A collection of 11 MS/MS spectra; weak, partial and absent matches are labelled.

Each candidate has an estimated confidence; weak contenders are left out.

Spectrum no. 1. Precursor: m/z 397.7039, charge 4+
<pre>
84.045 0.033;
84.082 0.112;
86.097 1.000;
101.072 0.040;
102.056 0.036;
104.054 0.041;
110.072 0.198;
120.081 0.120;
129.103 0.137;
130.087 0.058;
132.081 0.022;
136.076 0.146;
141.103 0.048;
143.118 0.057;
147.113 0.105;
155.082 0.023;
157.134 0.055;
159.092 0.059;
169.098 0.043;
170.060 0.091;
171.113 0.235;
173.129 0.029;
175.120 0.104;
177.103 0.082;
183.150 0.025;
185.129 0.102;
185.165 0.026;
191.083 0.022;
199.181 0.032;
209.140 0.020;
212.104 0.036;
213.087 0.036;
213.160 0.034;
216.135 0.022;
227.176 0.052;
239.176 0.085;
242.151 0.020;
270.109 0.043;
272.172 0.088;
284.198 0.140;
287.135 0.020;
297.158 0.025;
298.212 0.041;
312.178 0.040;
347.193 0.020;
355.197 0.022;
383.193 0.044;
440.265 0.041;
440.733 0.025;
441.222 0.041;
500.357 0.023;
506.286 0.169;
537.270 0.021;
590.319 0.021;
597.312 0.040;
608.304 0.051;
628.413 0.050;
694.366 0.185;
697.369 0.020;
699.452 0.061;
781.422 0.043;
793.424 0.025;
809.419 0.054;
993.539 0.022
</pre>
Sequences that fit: no reliable match

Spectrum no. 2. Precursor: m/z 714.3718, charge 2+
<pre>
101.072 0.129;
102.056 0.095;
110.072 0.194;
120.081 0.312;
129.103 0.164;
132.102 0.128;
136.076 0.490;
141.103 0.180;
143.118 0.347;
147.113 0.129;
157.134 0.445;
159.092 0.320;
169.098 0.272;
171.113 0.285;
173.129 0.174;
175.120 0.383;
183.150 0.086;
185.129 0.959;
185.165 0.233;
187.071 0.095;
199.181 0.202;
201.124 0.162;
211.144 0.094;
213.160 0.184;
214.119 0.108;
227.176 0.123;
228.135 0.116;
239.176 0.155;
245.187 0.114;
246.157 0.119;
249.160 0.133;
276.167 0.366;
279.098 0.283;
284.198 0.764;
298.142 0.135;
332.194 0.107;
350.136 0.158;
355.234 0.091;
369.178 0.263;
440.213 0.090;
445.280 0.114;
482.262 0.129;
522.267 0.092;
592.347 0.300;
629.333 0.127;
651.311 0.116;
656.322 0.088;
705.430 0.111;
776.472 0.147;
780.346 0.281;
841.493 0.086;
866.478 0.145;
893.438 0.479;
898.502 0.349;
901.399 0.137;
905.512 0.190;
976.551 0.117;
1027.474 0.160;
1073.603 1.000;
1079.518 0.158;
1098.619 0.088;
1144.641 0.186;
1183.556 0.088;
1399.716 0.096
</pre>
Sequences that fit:
#1 LLDEGQAGENVGLL (likely, 80%)
Matched peaks:
y3-H2O: 284.198
a2: 199.181
b10: 1027.474
imm(Q): 101.072
y1: 132.102
b2: 227.176
y2: 245.187
imm(E): 102.056
b6: 656.322
b12: 1183.556

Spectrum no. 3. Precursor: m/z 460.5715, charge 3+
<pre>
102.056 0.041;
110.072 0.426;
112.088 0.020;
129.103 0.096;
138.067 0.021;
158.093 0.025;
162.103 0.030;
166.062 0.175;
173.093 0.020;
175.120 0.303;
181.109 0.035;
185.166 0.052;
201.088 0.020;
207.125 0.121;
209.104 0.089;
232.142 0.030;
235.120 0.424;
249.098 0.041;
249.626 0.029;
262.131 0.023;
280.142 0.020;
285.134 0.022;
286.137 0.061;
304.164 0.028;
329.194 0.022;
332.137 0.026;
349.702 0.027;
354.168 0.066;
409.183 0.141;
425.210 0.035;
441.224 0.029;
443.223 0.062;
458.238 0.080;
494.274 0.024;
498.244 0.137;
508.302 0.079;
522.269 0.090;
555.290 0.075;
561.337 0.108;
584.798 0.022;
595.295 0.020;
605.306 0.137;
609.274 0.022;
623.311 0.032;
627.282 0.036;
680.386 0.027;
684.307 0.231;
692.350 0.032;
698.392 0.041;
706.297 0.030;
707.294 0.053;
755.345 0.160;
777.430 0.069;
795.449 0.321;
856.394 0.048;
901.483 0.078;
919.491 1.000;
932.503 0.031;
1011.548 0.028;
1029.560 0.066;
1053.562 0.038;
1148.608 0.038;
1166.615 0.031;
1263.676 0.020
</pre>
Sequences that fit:
#1 DPHPHPHTATLR at M+1 (near certain, 99%)
Matched peaks:
imm(H): 110.072
y7: 795.449
y1: 175.120
y5: 561.337
y9: 1029.560
y6: 698.392
y10-H2O: 1148.608
y10: 1166.615
y8: 932.503
y9-H2O: 1011.548
y6-H2O: 680.386
y6++: 349.702
b3-H2O: 332.137
y1-NH3: 158.093
imm(R-NH3): 112.088
y11: 1263.676

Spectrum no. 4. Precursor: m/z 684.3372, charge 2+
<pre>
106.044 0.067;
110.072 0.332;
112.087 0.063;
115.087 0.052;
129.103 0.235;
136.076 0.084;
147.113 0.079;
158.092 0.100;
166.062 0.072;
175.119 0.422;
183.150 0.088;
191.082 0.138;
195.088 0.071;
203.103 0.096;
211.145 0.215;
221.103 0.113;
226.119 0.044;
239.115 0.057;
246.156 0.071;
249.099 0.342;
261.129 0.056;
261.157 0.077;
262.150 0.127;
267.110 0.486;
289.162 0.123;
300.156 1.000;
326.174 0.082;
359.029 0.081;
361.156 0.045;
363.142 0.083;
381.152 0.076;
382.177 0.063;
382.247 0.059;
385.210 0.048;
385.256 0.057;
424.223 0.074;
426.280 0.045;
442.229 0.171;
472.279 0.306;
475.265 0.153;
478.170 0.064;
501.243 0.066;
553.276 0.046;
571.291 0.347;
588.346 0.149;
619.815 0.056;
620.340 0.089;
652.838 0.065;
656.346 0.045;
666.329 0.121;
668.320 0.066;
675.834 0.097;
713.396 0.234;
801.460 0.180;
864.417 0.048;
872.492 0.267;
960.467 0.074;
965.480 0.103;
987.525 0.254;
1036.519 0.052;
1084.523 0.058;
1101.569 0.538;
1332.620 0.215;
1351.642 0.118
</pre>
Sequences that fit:
#1 EHNN(+0.98)ANVISVGGR (near certain, 99%)
Matched peaks:
y11: 1101.569
b2: 267.110
y1: 175.119
b2-H2O: 249.099
imm(H): 110.072
y9: 872.492
y10: 987.525
y8: 801.460
y5: 475.265
y6: 588.346
y3: 289.162
y1-NH3: 158.092
p-NH3++: 675.834
b3-H2O: 363.142
b3: 381.152
b4-H2O: 478.170
imm(R-NH3): 112.087
a2: 239.115
y12++: 619.815

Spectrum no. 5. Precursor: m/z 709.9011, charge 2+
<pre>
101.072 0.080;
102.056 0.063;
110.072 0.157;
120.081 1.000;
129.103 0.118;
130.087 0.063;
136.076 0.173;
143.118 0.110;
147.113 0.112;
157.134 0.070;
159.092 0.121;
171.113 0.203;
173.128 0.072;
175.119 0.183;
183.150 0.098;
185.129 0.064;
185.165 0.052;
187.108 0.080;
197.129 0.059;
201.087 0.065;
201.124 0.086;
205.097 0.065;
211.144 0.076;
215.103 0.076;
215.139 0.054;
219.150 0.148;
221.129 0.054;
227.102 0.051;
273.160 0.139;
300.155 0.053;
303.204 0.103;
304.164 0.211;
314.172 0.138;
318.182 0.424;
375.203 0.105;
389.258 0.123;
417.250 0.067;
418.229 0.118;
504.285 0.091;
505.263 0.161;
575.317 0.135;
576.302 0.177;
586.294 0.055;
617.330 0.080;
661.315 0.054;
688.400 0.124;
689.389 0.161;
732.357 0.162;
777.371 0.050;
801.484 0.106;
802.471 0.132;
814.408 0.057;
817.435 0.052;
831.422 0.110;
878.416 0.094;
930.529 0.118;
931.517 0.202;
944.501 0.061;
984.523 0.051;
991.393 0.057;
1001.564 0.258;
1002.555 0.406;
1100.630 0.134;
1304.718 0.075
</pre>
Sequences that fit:
#1 IGFVAELLASN(+0.98)GVK (very likely, 90%)
Matched peaks:
imm(F): 120.081
b3: 318.182
y10: 1002.555
b10: 1001.564
int. GFV: 304.164
b2: 171.113
y9: 931.517
y6: 576.302
y7: 689.389
y5: 505.263
int. AEL: 314.172
y8: 802.471
a4: 389.258
y4: 418.229
y1-H2O: 129.103
y1: 147.113
a2: 143.118
int. GFVA: 375.203
y3: 303.204
b6: 617.330
int. LA-CO: 157.134
b4: 417.250
int. GF: 205.097
int. AE: 201.087
int. LA: 185.129
y1-NH3: 130.087
imm(E): 102.056
int. VAE: 300.155

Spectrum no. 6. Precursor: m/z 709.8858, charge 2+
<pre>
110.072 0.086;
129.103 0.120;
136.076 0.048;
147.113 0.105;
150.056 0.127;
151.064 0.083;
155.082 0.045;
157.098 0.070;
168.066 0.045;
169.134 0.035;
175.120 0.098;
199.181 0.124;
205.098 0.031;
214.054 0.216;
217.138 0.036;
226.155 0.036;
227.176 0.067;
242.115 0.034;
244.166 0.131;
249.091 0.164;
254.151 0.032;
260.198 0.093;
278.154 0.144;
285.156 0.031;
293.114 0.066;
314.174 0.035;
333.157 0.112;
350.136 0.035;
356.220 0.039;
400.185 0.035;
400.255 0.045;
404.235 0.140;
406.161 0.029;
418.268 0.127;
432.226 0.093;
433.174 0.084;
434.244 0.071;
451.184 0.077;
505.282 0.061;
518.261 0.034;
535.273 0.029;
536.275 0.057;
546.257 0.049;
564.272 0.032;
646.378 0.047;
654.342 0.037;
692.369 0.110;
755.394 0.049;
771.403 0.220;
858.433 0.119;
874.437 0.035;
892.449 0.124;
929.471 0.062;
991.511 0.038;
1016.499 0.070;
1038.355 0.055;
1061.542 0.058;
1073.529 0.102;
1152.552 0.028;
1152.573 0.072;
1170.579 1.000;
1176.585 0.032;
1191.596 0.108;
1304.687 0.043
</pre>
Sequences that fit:
#1 ILEAVHTHLC(+57.02)PK at M+1 (near certain, 99%)
Matched peaks:
y2: 244.166
y7: 892.449
a2: 199.181
y1-H2O: 129.103
y10: 1191.596
y1: 147.113
imm(H): 110.072
b2: 227.176
y6: 755.394
y11: 1304.687
b3: 356.220
y8: 991.511
y5: 654.342
y2-H2O: 226.155
y7-H2O: 874.437

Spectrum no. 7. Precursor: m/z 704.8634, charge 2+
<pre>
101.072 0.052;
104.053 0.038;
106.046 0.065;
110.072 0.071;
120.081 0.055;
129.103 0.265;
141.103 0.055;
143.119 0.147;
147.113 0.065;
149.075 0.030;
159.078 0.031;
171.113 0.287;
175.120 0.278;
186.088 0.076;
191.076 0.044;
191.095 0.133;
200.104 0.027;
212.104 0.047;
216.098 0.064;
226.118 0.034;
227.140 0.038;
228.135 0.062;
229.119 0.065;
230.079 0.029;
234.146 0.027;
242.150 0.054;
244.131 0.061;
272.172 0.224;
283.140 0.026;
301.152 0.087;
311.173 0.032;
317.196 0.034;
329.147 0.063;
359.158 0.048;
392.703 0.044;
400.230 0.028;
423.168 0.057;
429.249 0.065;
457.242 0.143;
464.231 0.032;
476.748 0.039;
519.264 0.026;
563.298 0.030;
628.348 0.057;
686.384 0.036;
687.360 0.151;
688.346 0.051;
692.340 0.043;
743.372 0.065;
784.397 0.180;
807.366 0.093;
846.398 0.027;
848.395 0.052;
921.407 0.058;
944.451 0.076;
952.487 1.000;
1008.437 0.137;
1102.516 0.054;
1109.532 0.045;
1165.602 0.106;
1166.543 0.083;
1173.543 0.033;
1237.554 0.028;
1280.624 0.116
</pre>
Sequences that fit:
#1 KN(+0.98)GGVPAPAAGSPER (very likely, 85%)
Matched peaks:
y10: 952.487
y1: 175.120
y8: 784.397
b5: 457.242
y14: 1280.624
y13: 1165.602
b3: 301.152
a5: 429.249
int. AGS: 216.098
int. N(+0.98)GGV: 329.147
b2: 244.131
y8++: 392.703
y10++: 476.748
b2-H2O: 226.118
int. GGVP: 311.173
int. N(+0.98)GG: 230.079
int. AAG: 200.104
b3-H2O: 283.140

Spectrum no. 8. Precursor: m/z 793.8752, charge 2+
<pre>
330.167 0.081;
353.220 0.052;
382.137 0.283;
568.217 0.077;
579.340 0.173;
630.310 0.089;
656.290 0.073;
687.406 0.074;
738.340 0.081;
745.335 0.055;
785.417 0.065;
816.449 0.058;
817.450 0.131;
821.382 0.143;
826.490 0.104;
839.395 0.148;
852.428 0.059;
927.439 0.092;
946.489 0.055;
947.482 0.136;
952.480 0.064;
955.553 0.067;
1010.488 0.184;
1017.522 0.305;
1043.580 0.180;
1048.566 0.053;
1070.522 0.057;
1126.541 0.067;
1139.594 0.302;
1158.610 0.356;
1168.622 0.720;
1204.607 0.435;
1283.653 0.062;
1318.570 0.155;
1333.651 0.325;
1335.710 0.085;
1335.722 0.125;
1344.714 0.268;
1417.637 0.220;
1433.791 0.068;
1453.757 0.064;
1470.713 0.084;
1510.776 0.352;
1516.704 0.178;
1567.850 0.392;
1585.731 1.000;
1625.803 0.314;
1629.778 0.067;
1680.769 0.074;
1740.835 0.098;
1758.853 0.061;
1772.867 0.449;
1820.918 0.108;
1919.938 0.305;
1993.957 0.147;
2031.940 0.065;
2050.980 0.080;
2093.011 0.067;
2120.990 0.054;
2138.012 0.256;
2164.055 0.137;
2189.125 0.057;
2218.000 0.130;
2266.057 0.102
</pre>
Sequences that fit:
#1 DHEWAETVDDVLR at M+2 (toss-up, 50%)
Matched peaks:
y9: 1017.522
b3: 382.137
y7: 817.450
b4: 568.217
y8: 946.489

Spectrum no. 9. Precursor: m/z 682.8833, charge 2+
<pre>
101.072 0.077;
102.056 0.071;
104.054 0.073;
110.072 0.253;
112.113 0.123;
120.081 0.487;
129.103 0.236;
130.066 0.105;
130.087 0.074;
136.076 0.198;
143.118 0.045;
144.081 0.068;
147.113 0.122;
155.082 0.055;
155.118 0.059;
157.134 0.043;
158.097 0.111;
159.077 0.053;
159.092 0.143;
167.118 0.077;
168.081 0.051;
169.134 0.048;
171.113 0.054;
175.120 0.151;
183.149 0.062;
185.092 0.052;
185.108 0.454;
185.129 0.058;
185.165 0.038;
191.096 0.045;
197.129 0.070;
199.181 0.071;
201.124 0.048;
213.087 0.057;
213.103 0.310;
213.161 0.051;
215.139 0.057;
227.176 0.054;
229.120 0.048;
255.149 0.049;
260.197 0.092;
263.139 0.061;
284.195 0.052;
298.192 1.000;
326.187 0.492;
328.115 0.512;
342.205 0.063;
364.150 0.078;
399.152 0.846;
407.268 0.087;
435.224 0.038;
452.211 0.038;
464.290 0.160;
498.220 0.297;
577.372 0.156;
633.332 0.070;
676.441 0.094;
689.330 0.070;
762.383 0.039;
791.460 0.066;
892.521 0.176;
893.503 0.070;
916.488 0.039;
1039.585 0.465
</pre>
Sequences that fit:
#1 (+26.02)-LWFTDVLGFLK (very likely, 85%)
Matched peaks:
a2: 298.192
b2: 326.187
imm(F): 120.081
y9: 1039.585
y1-H2O: 129.103
y8: 892.521
y4: 464.290
y5: 577.372
imm(W): 159.092
a1: 112.113
y1: 147.113
y6: 676.441
y2: 260.197
y3: 407.268
int. FTD: 364.150
y1-NH3: 130.087
b5: 689.330
y7: 791.460
int. LG: 171.113
int. VL: 213.161
int. LG-CO: 143.118
int. VL-CO: 185.165

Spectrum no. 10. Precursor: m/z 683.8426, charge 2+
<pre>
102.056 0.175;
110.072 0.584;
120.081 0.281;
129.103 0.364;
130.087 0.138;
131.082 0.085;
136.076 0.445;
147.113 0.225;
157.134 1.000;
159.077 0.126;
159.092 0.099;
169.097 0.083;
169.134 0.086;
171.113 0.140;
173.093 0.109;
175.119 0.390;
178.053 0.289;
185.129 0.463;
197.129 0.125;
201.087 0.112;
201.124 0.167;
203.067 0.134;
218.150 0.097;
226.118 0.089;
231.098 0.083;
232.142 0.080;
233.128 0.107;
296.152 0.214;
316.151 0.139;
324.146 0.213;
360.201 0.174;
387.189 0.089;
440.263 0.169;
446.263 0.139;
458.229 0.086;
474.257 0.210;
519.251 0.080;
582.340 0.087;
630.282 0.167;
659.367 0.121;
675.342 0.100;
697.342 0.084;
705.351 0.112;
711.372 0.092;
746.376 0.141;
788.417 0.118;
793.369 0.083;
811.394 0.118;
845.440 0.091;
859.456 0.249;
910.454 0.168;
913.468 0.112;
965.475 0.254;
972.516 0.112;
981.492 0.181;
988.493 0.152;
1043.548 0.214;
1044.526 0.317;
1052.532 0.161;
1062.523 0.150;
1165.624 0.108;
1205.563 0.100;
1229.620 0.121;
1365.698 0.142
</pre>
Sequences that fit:
#1 HWAGVEVLDGGAR (toss-up, 60%)
Matched peaks:
imm(H): 110.072
y1: 175.119
y11: 1043.548
a2: 296.152
b2: 324.146
imm(E): 102.056
y4: 360.201
y12: 1229.620
y10: 972.516
p-NH3++: 675.342
imm(W): 159.092

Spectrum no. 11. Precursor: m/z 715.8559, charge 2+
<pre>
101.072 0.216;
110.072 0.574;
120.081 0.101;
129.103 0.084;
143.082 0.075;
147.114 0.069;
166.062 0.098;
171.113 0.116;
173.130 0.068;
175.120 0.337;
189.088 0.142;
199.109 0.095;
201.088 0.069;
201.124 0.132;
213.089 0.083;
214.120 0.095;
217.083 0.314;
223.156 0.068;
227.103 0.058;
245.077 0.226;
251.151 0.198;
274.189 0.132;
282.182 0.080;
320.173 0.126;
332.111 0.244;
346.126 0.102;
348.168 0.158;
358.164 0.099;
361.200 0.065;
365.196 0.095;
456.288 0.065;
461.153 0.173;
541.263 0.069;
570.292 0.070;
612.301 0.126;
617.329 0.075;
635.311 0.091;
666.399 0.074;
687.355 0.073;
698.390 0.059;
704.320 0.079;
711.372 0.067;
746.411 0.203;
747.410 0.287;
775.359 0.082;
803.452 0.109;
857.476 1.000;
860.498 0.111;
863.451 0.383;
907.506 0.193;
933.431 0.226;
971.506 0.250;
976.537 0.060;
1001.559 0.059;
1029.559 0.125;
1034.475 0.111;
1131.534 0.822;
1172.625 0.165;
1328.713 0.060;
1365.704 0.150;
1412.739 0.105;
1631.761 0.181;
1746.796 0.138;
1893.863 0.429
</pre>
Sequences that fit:
#1 VSLPTGTAEADVDR (likely, 80%)
Matched peaks:
y11: 1131.534
y1: 175.120
y9: 933.431
y10: 1034.475
y7: 775.359
b3-H2O: 282.182
y6: 704.320

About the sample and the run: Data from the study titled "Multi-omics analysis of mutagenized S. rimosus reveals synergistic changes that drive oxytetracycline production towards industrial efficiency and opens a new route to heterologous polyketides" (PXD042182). The sample comes from Streptomyces rimosus subsp. rimosus. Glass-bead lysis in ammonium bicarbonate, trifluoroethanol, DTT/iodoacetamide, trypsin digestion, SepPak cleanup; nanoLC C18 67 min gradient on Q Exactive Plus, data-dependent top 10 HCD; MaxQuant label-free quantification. The proteins underwent trypsin digestion. Multiply charged fragments may be listed at their singly charged m/z, since the data were charge-deconvoluted.